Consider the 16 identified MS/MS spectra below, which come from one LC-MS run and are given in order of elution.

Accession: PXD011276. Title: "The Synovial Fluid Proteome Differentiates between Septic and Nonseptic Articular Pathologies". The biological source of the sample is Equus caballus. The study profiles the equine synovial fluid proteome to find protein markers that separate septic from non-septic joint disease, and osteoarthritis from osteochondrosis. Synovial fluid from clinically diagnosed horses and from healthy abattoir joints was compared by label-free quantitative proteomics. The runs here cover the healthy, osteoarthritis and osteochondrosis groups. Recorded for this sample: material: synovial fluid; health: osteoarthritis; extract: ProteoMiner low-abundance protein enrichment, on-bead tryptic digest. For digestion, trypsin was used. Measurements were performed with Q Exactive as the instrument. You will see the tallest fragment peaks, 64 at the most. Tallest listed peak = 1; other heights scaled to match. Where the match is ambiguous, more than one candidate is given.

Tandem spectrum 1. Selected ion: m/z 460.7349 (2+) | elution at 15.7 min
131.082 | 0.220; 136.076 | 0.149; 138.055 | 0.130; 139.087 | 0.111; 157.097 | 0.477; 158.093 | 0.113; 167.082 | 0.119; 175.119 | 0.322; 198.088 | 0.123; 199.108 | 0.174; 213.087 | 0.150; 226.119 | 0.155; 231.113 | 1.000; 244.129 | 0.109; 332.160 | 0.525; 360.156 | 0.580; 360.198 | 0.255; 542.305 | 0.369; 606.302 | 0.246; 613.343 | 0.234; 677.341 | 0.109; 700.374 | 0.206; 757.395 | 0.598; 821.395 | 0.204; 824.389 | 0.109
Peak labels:
y(1): 175.119
y(3): 360.198
y(5): 606.302
y(6): 677.341
y(8): 821.395
b(2): 157.097
b(3): 244.129
y(1)-NH3: 158.093
y(5)-CH4SO: 542.305
y(6)-CH4SO: 613.343
y(7)-CH4SO: 700.374
y(8)-CH4SO: 757.395
b(2)-H2O: 139.087
b(3)-H2O: 226.119
Rank 1: VGSAM(ox)VNAR
Certainty: firm
PTMs: oxidation on M5
Monoisotopic mass: 919.4546 Da
Mass error: +0.8 ppm
Protein match: Coagulation factor XIII A chain (F13A1, F6UZI2)
Organism: Equus caballus

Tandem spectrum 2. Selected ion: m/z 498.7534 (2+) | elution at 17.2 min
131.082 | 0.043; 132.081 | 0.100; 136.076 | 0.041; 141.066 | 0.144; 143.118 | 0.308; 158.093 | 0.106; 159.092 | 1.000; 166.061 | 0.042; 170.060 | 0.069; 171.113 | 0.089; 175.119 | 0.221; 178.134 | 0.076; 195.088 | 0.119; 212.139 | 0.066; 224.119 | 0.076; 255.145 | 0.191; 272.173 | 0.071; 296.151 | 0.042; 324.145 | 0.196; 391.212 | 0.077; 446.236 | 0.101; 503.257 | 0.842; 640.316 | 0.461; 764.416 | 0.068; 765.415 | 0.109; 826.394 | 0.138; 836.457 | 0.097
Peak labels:
y(1): 175.119
y(2): 272.173
y(4): 446.236
y(5): 503.257
y(6): 640.316
y(7): 826.394
b(2): 171.113
y(1)-NH3: 158.093
y(2)-NH3: 255.145
a(2): 143.118
internal HG: 195.088
internal WH-CO: 296.151
internal WH: 324.145
imm. W: 159.092
Rank 1: AVWHGSSPR
Certainty: firm
PTMs: none
Monoisotopic mass: 995.4937 Da
Mass error: -1.5 ppm
Protein match: Collagen alpha-1(XV) chain (COL15A1, F6Q947)
Organism: Equus caballus

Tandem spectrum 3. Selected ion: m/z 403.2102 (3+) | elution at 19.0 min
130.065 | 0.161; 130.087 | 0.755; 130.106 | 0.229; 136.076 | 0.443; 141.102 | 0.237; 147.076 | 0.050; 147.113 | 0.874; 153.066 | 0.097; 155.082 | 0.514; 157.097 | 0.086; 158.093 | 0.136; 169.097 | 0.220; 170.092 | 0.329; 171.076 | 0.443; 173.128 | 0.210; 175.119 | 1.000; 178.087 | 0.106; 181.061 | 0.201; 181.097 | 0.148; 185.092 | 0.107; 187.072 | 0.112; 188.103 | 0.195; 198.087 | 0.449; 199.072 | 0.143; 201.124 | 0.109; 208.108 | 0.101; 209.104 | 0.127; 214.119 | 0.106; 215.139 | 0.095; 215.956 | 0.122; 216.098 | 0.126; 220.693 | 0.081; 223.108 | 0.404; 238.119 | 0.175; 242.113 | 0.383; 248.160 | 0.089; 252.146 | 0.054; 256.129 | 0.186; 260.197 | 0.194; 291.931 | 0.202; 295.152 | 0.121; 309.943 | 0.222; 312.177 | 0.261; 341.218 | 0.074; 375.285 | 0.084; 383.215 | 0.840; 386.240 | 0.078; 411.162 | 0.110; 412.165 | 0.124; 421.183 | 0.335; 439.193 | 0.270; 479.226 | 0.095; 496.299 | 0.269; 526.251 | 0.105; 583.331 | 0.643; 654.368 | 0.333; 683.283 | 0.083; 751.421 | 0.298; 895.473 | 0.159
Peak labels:
y(1): 175.119
y(2): 312.177
y(3): 383.215
y(4): 496.299
y(5): 583.331
y(6): 654.368
y(7): 751.421
y(9): 895.473
b(2): 216.098
y(1)-NH3: 158.093
y(2)-NH3: 295.152
b(2)-H2O: 198.087
b(2)-NH3: 199.072
b(5)-H2O: 439.193
a(2): 188.103
internal SPA-H2O: 238.119
internal SPG: 242.113
internal SPA: 256.129
Rank 1: QSPGSPASLAHR
Certainty: firm
PTMs: none
Monoisotopic mass: 1206.6105 Da
Mass error: -1.5 ppm
Protein match: Basement membrane-specific heparan sulfate proteoglycan core protein (HSPG2, F7DMY7)
Organism: Equus caballus

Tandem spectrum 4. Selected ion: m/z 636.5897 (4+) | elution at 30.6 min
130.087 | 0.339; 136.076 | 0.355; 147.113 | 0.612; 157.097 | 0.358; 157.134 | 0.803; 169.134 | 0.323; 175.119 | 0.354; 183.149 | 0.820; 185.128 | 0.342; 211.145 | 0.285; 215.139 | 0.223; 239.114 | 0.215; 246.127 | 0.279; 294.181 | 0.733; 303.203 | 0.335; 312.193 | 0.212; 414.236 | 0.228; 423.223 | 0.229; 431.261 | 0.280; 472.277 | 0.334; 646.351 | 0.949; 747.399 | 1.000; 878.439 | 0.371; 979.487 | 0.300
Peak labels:
y(1): 147.113
y(3): 303.203
y(4): 431.261
y(6): 646.351
y(7): 747.399
y(8): 878.439
y(9): 979.487
b(2): 185.128
y(1)-NH3: 130.087
y(4)-NH3: 414.236
a(2): 157.134
internal GV: 157.097
internal LP-CO: 183.149
internal LP: 211.145
internal TL: 215.139
internal TH: 239.114
internal TLP-H2O: 294.181
internal TLP: 312.193
Rank 1: ALGTHVVHSTHTLPLTMTSQQGVK
Certainty: good
PTMs: none
Monoisotopic mass: 2542.3326 Da
Mass error: -1.1 ppm
Protein match: Latent-transforming growth factor beta-binding protein 1 (LTBP1, F6W6E8)
Organism: Equus caballus

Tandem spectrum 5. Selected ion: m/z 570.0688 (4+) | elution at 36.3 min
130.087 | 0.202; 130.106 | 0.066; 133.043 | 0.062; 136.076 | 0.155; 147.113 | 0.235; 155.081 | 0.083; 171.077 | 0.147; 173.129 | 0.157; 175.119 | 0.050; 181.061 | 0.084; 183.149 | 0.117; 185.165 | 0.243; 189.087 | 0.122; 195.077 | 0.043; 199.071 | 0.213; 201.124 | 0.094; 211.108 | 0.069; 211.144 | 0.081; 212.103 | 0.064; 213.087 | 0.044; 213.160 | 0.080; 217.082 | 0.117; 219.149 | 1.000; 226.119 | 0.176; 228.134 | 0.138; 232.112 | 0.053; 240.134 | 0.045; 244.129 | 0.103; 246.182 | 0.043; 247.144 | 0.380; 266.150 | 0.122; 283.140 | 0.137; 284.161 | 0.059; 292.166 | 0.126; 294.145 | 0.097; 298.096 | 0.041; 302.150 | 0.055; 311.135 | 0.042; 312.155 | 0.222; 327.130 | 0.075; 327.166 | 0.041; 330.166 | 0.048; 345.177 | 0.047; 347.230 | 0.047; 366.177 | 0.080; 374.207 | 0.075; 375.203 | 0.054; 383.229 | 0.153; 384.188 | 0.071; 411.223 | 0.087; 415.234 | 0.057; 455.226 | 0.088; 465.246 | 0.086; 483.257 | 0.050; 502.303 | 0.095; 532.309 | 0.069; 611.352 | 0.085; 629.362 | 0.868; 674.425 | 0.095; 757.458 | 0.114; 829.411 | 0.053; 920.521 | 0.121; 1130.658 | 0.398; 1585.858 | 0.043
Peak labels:
y(1): 147.113
y(2): 246.182
y(3): 347.230
y(5): 532.309
y(6): 629.362
y(7): 757.458
y(8): 920.521
y(10): 1130.658
b(2): 217.082
b(3): 330.166
y(1)-NH3: 130.087
y(6)-H2O: 611.352
y(14)-NH3: 1585.858
b(2)-H2O: 199.071
b(3)-H2O: 312.155
b(4)-H2O: 411.223
a(2): 189.087
internal PGQ: 283.140
internal TDK-H2O: 327.166
internal TDK: 345.177
internal PIY: 374.207
internal FVQ: 375.203
internal PGQT: 384.188
internal PGQTV: 483.257
internal KPIY: 502.303
imm. Y: 136.076
Rank 1: ESLVFVQTDKPIYKPGQTVK
Certainty: firm
PTMs: none
Monoisotopic mass: 2276.2416 Da
Mass error: +2.0 ppm
Protein match: Alpha-2-macroglobulin (A2M, F6RI47)
Organism: Equus caballus

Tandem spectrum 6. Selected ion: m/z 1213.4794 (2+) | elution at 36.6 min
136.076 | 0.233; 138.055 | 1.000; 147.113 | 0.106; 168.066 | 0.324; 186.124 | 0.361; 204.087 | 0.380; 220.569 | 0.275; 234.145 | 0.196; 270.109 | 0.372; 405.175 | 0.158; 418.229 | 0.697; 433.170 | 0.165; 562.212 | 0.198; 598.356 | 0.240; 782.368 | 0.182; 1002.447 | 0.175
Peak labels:
y(1): 147.113
y(2): 234.145
y(4): 418.229
y(7): 782.368
y(9): 1002.447
a(2): 186.124
internal PGD: 270.109
internal PGDY: 433.170
internal PGDYE: 562.212
imm. Y: 136.076
Rank 1: NVPGDYEC(cam)EC(cam)AEGYSYNPSSK
Certainty: good
PTMs: carbamidomethylation on C8 and carbamidomethylation on C10
Monoisotopic mass: 2424.9475 Da
Mass error: -1.3 ppm
Protein match: Vitamin K-dependent protein S (PROS1, A0A3Q2HAN3)
Organism: Equus caballus

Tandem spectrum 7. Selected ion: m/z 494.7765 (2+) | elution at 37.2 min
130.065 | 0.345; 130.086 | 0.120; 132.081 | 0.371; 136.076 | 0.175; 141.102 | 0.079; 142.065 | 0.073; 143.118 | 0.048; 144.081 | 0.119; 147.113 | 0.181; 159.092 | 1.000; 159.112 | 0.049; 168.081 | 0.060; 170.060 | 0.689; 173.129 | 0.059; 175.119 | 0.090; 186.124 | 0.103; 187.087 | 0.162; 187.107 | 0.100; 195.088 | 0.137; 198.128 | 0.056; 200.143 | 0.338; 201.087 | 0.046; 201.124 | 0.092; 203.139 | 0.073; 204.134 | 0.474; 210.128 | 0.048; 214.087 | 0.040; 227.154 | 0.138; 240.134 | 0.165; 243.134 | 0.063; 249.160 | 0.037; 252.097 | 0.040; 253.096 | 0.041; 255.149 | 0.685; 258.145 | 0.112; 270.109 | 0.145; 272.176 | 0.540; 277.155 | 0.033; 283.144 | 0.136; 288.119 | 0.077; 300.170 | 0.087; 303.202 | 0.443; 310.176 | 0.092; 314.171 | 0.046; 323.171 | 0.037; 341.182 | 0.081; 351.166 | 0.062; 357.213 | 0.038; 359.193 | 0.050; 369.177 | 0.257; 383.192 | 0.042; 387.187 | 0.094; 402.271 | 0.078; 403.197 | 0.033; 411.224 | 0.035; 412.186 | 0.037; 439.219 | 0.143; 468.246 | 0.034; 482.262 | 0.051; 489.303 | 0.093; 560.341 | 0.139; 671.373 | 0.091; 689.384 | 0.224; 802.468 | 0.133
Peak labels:
y(1): 147.113
y(2): 204.134
y(3): 303.202
y(4): 402.271
y(5): 489.303
y(6): 560.341
y(7): 689.384
y(8): 802.468
b(2): 300.170
y(1)-NH3: 130.086
y(2)-H2O: 186.124
y(2)-NH3: 187.107
y(7)-H2O: 671.373
a(2): 272.176
internal ASV-H2O: 240.134
internal ASV: 258.145
internal EAS-H2O: 270.109
internal EAS: 288.119
internal LEA: 314.171
internal ASVV: 357.213
internal EASV: 387.187
imm. W: 159.092
Rank 1: WLEASVVGK
Certainty: firm
PTMs: none
Monoisotopic mass: 987.5389 Da
Mass error: -0.5 ppm
Protein match: Thrombospondin-3 (THBS3, A0A5F5PWI9)
Organism: Equus caballus

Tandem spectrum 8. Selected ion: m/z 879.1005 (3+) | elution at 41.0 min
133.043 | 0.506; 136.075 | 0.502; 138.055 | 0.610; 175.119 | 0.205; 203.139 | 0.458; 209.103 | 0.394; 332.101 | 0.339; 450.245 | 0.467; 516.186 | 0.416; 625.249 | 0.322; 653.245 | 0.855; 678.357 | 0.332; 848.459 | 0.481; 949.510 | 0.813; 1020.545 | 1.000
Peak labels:
y(1): 175.119
y(4): 450.245
y(6): 678.357
y(8): 848.459
y(9): 949.510
y(10): 1020.545
b(5): 516.186
b(6): 653.245
a(6): 625.249
internal AH: 209.103
internal C(cam)GN: 332.101
imm. C(cam): 133.043
Rank 1: (ac)-AC(cam)GNAHIGKPAPDFHATAVVEGAFR
Certainty: good
PTMs: acetylation on the N-terminus and carbamidomethylation on C2
Monoisotopic mass: 2634.2761 Da
Mass error: +1.3 ppm
Protein match: Peroxiredoxin-2 (PRDX2, F7BFT1)
Organism: Equus caballus

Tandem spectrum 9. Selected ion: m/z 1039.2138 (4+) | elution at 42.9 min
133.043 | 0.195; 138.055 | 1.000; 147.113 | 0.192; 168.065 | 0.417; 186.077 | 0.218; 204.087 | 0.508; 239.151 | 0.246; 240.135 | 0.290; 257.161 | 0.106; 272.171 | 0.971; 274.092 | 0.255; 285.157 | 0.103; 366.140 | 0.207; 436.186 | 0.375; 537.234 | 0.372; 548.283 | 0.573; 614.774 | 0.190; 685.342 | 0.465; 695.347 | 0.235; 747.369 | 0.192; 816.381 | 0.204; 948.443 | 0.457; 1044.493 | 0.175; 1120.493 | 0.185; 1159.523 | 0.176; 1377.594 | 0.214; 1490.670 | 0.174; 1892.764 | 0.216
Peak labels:
y(1): 147.113
y(3): 436.186
y(4): 537.234
y(6): 747.369
y(9): 948.443
y(11): 1120.493
y(18): 1892.764
b(4): 548.283
b(5): 685.342
b(6): 816.381
b(8): 1044.493
b(9): 1159.523
b(11): 1377.594
b(12): 1490.670
b(10)-H2O^2+: 614.774
internal QK: 257.161
internal GNL: 285.157
imm. C(cam): 133.043
Rank 1: RLYDHMIDDSMIC(cam)AGNLQKPGQDSC(cam)QGDSGGPLTC(cam)EK
Certainty: good
PTMs: carbamidomethylation on C13, carbamidomethylation on C25 and carbamidomethylation on C35
Monoisotopic mass: 4152.8068 Da
Mass error: +4.6 ppm
Protein match: Factor VII-activating protease (HABP2, A0A5F5PJC3)
Organism: Equus caballus

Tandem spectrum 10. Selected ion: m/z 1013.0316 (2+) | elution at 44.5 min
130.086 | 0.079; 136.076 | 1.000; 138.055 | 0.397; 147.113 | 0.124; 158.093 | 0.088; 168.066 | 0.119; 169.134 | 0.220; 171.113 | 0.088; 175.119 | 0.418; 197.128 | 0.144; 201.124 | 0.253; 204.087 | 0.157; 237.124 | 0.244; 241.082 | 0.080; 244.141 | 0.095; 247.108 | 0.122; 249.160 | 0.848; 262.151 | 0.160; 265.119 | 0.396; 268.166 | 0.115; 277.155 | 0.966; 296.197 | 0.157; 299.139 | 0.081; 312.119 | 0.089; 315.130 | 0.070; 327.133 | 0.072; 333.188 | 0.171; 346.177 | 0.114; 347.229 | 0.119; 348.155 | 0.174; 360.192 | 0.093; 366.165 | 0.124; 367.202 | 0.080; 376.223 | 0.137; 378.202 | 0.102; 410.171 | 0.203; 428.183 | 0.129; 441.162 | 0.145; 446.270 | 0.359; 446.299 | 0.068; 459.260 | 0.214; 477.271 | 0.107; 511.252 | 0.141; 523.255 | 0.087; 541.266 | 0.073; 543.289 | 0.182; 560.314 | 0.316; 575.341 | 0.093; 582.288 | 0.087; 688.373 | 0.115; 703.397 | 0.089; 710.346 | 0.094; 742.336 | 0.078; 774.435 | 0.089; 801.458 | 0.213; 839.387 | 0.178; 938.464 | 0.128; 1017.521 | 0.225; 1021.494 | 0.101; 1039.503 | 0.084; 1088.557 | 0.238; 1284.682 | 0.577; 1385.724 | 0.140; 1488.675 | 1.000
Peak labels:
y(1): 147.113
y(3): 347.229
y(4): 446.299
y(5): 575.341
y(6): 703.397
y(7): 774.435
y(10): 1017.521
y(11): 1088.557
y(13): 1284.682
y(14): 1385.724
b(2): 277.155
b(3): 376.223
b(4): 477.271
y(1)-NH3: 130.086
b(4)-H2O: 459.260
a(2): 249.160
internal PVA: 268.166
internal AGGE: 315.130
internal TYT-H2O: 348.155
internal TYT: 366.165
internal PVAGGE: 511.252
imm. Y: 136.076
Rank 1: YLVTYTPVAGGEAQEVTVK
Certainty: firm
PTMs: none
Monoisotopic mass: 2024.0466 Da
Mass error: +1.0 ppm
Protein match: Collagen alpha-1(XII) chain (COL12A1, A0A3Q2HPX3)
Organism: Equus caballus

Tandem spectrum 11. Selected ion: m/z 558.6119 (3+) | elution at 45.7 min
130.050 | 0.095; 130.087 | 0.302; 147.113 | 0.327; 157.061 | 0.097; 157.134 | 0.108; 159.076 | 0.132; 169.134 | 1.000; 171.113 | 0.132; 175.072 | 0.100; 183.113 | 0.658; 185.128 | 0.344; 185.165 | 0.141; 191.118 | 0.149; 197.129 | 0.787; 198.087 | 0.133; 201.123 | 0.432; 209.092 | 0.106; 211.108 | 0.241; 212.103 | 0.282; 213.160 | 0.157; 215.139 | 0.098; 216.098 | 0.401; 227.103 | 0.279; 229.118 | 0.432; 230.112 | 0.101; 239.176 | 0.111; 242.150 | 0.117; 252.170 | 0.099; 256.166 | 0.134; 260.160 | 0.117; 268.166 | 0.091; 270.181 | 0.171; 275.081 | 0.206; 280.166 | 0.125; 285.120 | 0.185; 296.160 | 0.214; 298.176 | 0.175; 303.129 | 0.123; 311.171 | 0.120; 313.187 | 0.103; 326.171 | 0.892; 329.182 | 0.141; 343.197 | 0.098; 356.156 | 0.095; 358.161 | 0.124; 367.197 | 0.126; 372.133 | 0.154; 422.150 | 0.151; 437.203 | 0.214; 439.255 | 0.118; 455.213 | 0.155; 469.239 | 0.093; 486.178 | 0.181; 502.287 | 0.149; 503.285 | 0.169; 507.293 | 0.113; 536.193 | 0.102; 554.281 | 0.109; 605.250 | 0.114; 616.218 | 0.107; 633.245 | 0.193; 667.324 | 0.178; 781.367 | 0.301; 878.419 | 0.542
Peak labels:
y(1): 147.113
y(3)^2+: 197.129
y(4): 507.293
y(5): 667.324
y(6): 781.367
y(7): 878.419
b(2): 229.118
b(3): 358.161
b(4): 455.213
b(5): 554.281
y(1)-NH3: 130.087
b(2)-H2O: 211.108
b(4)-H2O: 437.203
a(2): 201.123
internal VEP: 326.171
internal PNC(cam): 372.133
internal C(cam)NF: 422.150
internal PVEL: 439.255
internal PNC(cam)N: 486.178
internal NC(cam)NF: 536.193
internal PNC(cam)NF: 633.245
Rank 1: EVEPVELPNC(cam)NFVK
Certainty: firm
PTMs: carbamidomethylation on C10
Monoisotopic mass: 1672.8131 Da
Mass error: +0.5 ppm
Protein match: Paraoxonase (PON1, F7DTV1)
Organism: Equus caballus

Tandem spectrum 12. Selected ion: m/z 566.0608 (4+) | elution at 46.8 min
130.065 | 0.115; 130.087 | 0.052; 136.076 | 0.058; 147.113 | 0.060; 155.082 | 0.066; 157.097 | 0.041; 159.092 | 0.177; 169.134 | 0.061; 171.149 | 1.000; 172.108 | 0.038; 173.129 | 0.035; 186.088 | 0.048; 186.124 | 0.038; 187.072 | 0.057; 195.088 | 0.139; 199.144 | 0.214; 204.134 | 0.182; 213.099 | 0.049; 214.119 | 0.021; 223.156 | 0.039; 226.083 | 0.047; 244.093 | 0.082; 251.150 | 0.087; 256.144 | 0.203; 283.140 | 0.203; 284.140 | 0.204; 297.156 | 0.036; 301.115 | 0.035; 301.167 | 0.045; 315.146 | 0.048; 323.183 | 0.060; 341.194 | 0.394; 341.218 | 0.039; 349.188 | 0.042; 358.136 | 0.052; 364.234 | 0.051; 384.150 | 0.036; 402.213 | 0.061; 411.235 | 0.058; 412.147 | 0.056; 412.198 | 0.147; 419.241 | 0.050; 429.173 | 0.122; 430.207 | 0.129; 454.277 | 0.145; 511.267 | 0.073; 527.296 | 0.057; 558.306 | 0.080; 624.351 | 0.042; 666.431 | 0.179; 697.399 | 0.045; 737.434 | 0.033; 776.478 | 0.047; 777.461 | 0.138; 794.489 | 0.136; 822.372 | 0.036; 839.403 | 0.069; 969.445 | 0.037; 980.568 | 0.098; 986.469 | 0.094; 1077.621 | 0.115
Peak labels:
y(1): 147.113
y(2): 204.134
y(3): 341.194
y(4): 454.277
y(6): 666.431
y(7): 794.489
y(8): 980.568
y(9): 1077.621
b(2): 199.144
y(1)-NH3: 130.087
y(2)-H2O: 186.124
y(3)-H2O: 323.183
y(7)-NH3: 777.461
a(2): 171.149
internal PG: 155.082
internal VG: 157.097
internal NA: 186.088
internal GE: 187.072
internal HG: 195.088
internal VGG: 214.119
internal LH-CO: 223.156
internal EN-H2O: 226.083
internal EN: 244.093
internal LH: 251.150
internal PW-CO: 256.144
internal PGQ: 283.140
internal PW: 284.140
internal GEN: 301.115
internal WQ: 315.146
internal QVL: 341.218
internal GGEN: 358.136
internal LLH: 364.234
internal NAKP: 411.235
internal PWQ: 412.198
internal PGQF: 430.207
internal PWQV: 511.267
internal WQVL: 527.296
internal PWQVL: 624.351
internal PWQVLL: 737.434
imm. W: 159.092
Rank 1: VVGGENAKPGQFPWQVLLHGK
Certainty: good
PTMs: none
Monoisotopic mass: 2260.2117 Da
Mass error: +1.1 ppm
Protein match: Coagulation factor IX (F9, F6RFT9)
Organism: Equus caballus

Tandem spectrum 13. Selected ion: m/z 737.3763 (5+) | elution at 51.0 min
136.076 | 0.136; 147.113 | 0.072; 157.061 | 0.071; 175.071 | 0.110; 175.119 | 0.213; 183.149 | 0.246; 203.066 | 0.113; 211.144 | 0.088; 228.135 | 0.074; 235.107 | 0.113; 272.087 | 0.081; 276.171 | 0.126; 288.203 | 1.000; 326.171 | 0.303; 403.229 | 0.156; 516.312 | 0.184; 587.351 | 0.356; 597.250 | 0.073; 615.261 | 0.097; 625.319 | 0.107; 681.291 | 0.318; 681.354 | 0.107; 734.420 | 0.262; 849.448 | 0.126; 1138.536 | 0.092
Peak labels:
y(1): 175.119
y(2): 288.203
y(3): 403.229
y(4): 516.312
y(5): 587.351
y(6): 734.420
y(7): 849.448
y(10): 1138.536
b(2): 276.171
internal SS-H2O: 157.061
internal SS: 175.071
internal IP-CO: 183.149
internal DS: 203.066
internal IP: 211.144
internal FS: 235.107
internal PID: 326.171
internal PIDSSD: 615.261
Rank 1: FKETTRPFSNEC(cam)LGTTRPVIPIDSSDFALDIR
Certainty: good
PTMs: carbamidomethylation on C12
Monoisotopic mass: 3681.8461 Da
Mass error: -0.3 ppm

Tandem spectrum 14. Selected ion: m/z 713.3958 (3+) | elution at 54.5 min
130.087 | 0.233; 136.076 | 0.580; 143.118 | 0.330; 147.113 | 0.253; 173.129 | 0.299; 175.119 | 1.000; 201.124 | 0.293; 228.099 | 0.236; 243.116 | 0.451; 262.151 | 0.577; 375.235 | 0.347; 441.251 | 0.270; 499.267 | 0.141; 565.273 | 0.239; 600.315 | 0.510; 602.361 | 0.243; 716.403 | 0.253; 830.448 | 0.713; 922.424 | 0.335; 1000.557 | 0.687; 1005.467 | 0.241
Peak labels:
y(1): 175.119
y(2): 262.151
y(3): 375.235
y(5): 602.361
y(6): 716.403
y(7): 830.448
y(9): 1000.557
b(4): 499.267
b(5): 600.315
internal SL-CO: 173.129
internal SL: 201.124
Rank 1: TFLHTPGLASLGLNNNLLSR
Certainty: good
PTMs: none
Monoisotopic mass: 2137.1644 Da
Mass error: +0.6 ppm
Protein match: Insulin-like growth factor-binding protein complex acid labile subunit (IGFALS, A0A3Q2LBE4)
Organism: Equus caballus

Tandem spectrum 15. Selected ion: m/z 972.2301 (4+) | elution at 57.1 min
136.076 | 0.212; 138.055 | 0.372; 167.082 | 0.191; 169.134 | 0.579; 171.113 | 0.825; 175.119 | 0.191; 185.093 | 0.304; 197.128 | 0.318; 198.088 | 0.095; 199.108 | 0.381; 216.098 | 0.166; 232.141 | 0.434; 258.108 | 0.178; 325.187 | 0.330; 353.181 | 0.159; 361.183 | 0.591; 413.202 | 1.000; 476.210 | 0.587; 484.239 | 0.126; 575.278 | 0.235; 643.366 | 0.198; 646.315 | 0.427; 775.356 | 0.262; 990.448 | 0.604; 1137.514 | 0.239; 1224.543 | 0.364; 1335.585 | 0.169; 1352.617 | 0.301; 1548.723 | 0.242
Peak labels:
y(1): 175.119
y(2): 232.141
y(3): 361.183
y(4): 476.210
y(5): 575.278
y(6): 646.315
y(7): 775.356
y(9): 990.448
y(10): 1137.514
y(11): 1224.543
y(12): 1352.617
y(14): 1548.723
b(2): 199.108
y(12)-NH3: 1335.585
a(2): 171.113
internal PS-H2O: 167.082
internal PV-CO: 169.134
internal PS: 185.093
internal PV: 197.128
internal QS-H2O: 198.088
internal QS: 216.098
internal QE: 258.108
internal PVQ: 325.187
internal PPSA: 353.181
internal PSLD: 413.202
imm. Y: 136.076
Rank 1: TPPSAGYLVTLSHGTTAAEAPSLDPVQSFSQEAVDEGR
Certainty: good
PTMs: none
Monoisotopic mass: 3884.8705 Da
Mass error: +5.4 ppm
Protein match: Chondroitin sulfate proteoglycan 4 (CSPG4, F6T201)
Organism: Equus caballus

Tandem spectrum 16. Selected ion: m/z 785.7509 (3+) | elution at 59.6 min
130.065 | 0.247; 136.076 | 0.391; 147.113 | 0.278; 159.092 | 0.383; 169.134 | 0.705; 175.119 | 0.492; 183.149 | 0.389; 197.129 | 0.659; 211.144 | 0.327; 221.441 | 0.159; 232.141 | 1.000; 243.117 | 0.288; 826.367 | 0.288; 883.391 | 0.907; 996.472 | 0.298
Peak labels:
y(1): 175.119
y(2): 232.141
y(8): 826.367
y(9): 883.391
y(10): 996.472
b(2): 211.144
a(2): 183.149
internal PV-CO: 169.134
internal PV: 197.129
imm. Y: 136.076
imm. W: 159.092
Rank 1: LPVMVWIHGGGLVLGGASTYDGR
Certainty: good
PTMs: none
Monoisotopic mass: 2354.2205 Da
Mass error: +4.4 ppm
Protein match: Carboxylic ester hydrolase (LOC100050685, A0A9L0SFT5)
Organism: Equus caballus